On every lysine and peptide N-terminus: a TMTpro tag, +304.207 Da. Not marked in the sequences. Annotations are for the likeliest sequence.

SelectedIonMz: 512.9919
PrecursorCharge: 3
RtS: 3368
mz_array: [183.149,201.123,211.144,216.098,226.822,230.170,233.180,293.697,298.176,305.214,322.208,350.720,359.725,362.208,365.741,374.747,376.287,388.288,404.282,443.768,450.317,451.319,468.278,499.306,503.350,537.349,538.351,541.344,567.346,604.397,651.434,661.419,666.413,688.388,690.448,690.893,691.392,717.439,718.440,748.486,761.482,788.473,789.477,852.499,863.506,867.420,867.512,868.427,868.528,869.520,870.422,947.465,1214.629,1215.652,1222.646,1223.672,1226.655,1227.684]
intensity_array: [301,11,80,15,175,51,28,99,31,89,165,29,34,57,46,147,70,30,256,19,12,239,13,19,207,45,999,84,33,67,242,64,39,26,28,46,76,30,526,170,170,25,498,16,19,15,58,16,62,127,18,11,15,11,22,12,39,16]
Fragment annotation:
  451.32 y1
  538.35 y2
  651.43 y3
  748.49 y4
  374.75 y4++
  567.35 y9++
  404.28 b1
  503.35 b2
  604.40 b3
  661.42 b4
  718.44 b5
  789.48 b6
  365.74 y4-H2O++
  376.29 a1
  690.45 a5
  761.48 a6
  183.15 int(PI-CO)
  201.12 int(VT)
  211.14 int(PI)
  216.10 int(TGG)
  298.18 int(PIS)
  305.21 whole tag
ID: VVTGGAPISK
Confidence in the match: 0.99
PTMs: only the fixed ones
Chemical formula: C57[13C]14H123N13[15N]4O19
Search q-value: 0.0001
From protein: AMP-ligase (Bd3151, Q6MIK4)
Species: Bdellovibrio bacteriovorus

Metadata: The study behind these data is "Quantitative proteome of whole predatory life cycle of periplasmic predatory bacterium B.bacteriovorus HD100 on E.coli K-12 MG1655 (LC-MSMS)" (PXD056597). The analysed material came from Bdellovibrio bacteriovorus HD100. Sample details: strain: HD100 and K-12 MG1655; material: cell pellet; genotype: wild type; medium: Ca/HEPES buffer. The proteins underwent trypsin digestion. MS/MS acquired on Orbitrap Fusion Lumos.